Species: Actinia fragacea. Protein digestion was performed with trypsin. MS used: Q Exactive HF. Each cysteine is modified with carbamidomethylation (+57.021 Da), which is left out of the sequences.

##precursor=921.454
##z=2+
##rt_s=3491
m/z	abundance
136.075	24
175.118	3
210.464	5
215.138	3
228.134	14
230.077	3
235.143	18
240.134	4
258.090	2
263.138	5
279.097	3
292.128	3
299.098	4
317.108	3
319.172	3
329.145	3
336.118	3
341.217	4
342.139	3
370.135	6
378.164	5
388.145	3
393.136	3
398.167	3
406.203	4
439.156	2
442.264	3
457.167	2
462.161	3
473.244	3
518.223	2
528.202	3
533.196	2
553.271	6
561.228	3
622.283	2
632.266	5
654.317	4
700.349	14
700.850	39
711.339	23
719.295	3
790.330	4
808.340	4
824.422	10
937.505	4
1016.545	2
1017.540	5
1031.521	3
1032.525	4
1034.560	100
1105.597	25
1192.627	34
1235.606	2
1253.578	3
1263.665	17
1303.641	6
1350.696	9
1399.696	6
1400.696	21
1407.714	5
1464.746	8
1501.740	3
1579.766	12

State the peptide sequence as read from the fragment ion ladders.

Precursor at m/z 921.454 and 2+, hence neutral mass 1840.893 Da.

Reading from the C-terminal end, the y series starts at water plus a proton (19.018):
y1 175.118: +156.100 = R
y3 319.172: +144.054 = a gap consistent with G + S
y4 406.203: +87.031 = S
y5 553.271: +147.068 = F
y6 654.317: +101.046 = T
y7 711.339: +57.022 = G
y8 824.422: +113.083 = L/I
y9 937.505: +113.083 = L/I
y10 1034.560: +97.055 = P
y11 1105.597: +71.037 = A
y12 1192.627: +87.030 = S
y13 1263.665: +71.038 = A
y14 1350.696: +87.031 = S
y15 1407.714: +57.018 = G
y16 1464.746: +57.032 = G
y17 1579.766: +115.020 = D
Intact peptide (MH+) less the final y ion: 262.13 = a gap consistent with V + Y

b series, read from the N-terminus, beginning at a proton (1.007):
b2 263.138: +262.131 = a gap consistent with V + Y
b3 378.164: +115.026 = D
b 808.340: +430.176 = a gap of unknown composition

That gives <262.131>DGGSASAPLLGTFS<144.054>R; these steps do not settle the rest. Each L may be isoleucine.

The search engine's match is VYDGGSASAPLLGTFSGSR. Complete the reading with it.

VY weighs 262.132, for the gap of 262.131.
GS weighs 144.053, for the gap of 144.054.
Whole peptide: calculated 1840.896 Da, measured 1840.893.

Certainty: 99%
Identified fragments: 136.075 -> imm(Y), 175.118 -> y1, 230.077 -> int(DGG), 235.143 -> a2, 263.138 -> b2, 279.097 -> int(YD), 292.128 -> int(FSG), 317.108 -> int(DGGS), 319.172 -> y3, 336.118 -> int(YDG), 378.164 -> b3, 393.136 -> int(YDGG), 406.203 -> y4, 553.271 -> y5, 561.228 -> b6-H2O, 632.266 -> b7-H2O, 654.317 -> y6, 711.339 -> y7, 719.295 -> b8-H2O, 790.330 -> b9-H2O, 808.340 -> b9, 824.422 -> y8, 937.505 -> y9, 1016.545 -> y10-H2O, 1017.540 -> y10-NH3, 1034.560 -> y10, 1105.597 -> y11, 1192.627 -> y12, 1263.665 -> y13, 1350.696 -> y14, 1407.714 -> y15, 1464.746 -> y16, 1579.766 -> y17
Apparently also in the isolation window: LNITPPSSPVFGGTPGSGR [z=2] - 228.134 -> b2, 341.217 -> b3, 442.264 -> b4, 473.244 -> y5, 1031.521 -> y11, 1399.696 -> y15